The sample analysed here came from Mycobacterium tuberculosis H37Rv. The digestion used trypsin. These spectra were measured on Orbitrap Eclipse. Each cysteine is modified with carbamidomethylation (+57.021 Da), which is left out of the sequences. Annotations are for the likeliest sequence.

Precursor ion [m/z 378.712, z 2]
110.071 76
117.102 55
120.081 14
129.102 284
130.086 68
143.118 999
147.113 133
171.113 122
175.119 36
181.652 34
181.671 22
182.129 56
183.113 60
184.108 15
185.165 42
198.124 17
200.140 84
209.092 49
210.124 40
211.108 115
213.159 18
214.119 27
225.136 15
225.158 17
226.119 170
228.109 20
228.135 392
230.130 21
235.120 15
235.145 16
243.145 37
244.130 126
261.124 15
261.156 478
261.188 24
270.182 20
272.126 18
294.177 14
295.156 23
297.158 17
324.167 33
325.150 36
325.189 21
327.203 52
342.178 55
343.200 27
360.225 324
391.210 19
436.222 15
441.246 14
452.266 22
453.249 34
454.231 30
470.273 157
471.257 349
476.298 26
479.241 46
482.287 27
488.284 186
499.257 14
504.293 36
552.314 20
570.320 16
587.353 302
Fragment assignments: 175.119 = y_1+ +R | 226.119 = b_3+ +PAG | 325.189 = b_4+ +V | 198.124 = a_3+
ID: PAGVWAR (85%); or other (15%)
Modifications: none; Elemental formula: C35H53N11O8; Matched intensity: 4%; Bonds covered: 3 of 6; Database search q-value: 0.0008; Protein: Probable transcriptional regulatory protein (Rv1358, Q11028); Position in protein: 686-692; Organism: Mycobacterium tuberculosis
Probably mixed in: GLVQVNK/2 at m/z 379.23, with 147.113 = y_1+ | 171.113 = b_2+ | 261.156 = y_2+ | 270.182 = b_3+ | 360.225 = y_3+ | 488.284 = y_4+ | 587.353 = y_5+